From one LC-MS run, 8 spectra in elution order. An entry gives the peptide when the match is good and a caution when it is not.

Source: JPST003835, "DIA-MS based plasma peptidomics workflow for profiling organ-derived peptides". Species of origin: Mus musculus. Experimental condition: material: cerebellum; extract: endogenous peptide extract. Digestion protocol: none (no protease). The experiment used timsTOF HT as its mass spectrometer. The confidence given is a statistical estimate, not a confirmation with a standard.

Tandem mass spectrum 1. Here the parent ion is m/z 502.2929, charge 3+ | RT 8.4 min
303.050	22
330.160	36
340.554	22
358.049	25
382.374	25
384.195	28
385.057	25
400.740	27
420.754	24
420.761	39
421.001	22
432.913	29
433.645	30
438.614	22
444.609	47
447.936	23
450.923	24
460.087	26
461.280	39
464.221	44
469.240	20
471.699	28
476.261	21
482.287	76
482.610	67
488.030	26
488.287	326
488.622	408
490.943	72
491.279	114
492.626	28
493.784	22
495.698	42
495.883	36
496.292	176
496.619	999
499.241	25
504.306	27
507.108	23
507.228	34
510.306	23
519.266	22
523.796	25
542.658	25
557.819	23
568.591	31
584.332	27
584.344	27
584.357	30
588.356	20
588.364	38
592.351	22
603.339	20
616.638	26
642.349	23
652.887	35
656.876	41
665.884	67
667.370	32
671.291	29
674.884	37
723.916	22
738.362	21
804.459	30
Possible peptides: {"[Acetyl]-MRRVVRQSKFR": "tentative, 50%"}
Measured neutral mass: 1503.857 Da
Ions assigned: 510.31 -> y8²⁺, 588.36 -> y9²⁺, 444.61 -> y10³⁺, 330.16 -> b2, 420.75 -> b6²⁺, 592.35 -> b9²⁺, 665.88 -> b10²⁺, 804.46 -> y6-NH3, 469.24 -> b3-NH3, 667.37 -> b5-NH3, 656.88 -> b10-H2O²⁺, 496.29 -> prec-H2O³⁺, 496.62 -> prec-NH3³⁺

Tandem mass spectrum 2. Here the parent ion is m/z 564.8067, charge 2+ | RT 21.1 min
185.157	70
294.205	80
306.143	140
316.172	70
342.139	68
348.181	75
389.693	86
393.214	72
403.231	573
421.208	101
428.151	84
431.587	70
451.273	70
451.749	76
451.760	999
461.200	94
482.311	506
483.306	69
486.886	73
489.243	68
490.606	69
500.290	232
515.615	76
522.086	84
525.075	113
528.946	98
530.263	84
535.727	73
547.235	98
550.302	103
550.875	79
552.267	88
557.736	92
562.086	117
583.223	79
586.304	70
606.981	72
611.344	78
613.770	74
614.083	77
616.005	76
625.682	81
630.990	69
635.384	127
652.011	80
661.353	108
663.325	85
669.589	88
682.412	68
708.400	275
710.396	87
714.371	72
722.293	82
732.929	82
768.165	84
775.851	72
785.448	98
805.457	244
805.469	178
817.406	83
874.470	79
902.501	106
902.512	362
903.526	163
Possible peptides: {"EPPPPEPPRI": "confident, 98%"}
Mods: none
Chemical formula: C52H81N13O15
Matched intensity: 44%
Measured neutral mass: 1127.599 Da
Ions assigned: 482.31 -> y4, 611.34 -> y5, 708.40 -> y6, 805.46 -> y7, 403.23 -> y7²⁺, 902.51 -> y8, 451.76 -> y8²⁺, 500.29 -> y9²⁺, 421.21 -> b4, 306.14 -> b3-H2O, 393.21 -> a4

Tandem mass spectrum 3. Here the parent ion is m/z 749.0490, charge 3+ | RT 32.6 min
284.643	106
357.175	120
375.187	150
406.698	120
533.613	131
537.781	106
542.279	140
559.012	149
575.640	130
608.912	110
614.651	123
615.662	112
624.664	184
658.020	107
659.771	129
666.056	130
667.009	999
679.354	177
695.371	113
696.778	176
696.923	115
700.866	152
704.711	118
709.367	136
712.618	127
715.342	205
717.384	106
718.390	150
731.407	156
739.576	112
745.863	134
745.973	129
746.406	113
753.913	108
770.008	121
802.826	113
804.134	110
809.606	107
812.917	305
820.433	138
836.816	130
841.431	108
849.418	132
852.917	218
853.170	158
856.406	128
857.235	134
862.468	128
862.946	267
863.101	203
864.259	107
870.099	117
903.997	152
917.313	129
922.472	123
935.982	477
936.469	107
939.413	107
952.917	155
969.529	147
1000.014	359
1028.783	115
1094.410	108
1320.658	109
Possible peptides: {"[Acetyl]-STAREQPIFSTRAHVFQID": "fairly confident, 90%"}
Mods: acetylation on the N-terminus
Chemical formula: C99H153N29O31
Matched intensity: 19%
Measured neutral mass: 2244.125 Da
Ions assigned: 375.19 -> y3, 1320.66 -> y11, 717.38 -> y12²⁺, 715.34 -> b6, 406.70 -> b7²⁺, 812.92 -> b14²⁺, 935.98 -> b16²⁺, 1000.01 -> b17²⁺, 357.18 -> y3-H2O

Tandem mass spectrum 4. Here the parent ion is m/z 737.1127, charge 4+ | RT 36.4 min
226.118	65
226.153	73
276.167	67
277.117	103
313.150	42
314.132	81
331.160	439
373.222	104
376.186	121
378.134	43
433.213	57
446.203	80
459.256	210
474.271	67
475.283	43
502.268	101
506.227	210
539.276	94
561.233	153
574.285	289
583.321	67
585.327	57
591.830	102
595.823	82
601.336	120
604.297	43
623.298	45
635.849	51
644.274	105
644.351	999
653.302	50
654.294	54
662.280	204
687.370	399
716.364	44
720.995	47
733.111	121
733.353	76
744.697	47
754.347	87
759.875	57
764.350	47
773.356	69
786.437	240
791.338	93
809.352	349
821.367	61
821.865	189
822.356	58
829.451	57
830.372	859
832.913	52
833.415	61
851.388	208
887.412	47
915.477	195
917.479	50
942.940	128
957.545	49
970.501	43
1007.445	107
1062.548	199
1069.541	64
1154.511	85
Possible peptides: unknown
Measured neutral mass: 2944.422 Da

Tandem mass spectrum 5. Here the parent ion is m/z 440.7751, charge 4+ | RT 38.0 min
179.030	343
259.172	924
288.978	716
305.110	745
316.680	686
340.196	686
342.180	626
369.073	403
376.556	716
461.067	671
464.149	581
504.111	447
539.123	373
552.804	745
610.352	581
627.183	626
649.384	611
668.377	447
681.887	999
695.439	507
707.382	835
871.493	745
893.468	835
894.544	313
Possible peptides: unknown
Measured neutral mass: 1759.071 Da

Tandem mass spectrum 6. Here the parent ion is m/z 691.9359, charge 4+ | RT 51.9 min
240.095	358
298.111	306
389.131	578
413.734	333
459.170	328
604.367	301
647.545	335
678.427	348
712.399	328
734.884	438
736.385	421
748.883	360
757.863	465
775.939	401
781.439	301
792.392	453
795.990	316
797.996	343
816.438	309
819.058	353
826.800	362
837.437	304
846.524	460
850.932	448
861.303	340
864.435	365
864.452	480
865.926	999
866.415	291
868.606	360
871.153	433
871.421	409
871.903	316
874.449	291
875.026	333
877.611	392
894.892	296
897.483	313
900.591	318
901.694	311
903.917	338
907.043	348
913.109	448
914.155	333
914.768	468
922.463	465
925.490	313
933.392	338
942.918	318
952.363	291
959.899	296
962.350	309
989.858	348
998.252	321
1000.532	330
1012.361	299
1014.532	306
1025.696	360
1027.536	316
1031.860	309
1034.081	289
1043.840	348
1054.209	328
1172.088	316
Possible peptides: unidentified
Measured neutral mass: 2763.714 Da

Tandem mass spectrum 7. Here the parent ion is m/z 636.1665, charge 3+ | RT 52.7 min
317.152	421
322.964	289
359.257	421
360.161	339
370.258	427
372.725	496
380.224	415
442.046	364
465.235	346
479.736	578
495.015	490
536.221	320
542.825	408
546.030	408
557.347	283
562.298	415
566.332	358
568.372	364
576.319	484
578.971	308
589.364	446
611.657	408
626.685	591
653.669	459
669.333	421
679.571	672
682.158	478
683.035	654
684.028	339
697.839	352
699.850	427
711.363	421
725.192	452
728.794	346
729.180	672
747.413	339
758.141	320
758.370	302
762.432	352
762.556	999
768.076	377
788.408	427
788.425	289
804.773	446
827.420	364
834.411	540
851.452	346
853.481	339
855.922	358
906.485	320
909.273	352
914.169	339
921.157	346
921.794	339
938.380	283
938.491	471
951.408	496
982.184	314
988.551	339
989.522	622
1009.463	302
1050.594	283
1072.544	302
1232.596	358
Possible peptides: no reliable match
Measured neutral mass: 1905.478 Da

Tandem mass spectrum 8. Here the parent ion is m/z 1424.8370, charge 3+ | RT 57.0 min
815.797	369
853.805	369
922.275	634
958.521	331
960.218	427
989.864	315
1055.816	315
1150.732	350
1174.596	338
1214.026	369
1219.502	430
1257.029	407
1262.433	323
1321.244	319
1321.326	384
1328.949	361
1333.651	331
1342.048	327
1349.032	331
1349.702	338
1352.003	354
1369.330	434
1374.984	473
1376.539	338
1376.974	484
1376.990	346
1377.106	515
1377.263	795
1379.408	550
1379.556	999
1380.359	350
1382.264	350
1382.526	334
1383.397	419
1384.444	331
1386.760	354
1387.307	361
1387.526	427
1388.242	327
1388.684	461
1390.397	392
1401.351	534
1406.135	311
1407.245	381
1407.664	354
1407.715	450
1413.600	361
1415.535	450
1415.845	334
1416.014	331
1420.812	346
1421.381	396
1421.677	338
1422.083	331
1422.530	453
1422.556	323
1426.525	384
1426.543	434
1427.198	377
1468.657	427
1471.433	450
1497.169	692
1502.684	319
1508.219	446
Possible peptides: no confident match
Measured neutral mass: 4271.489 Da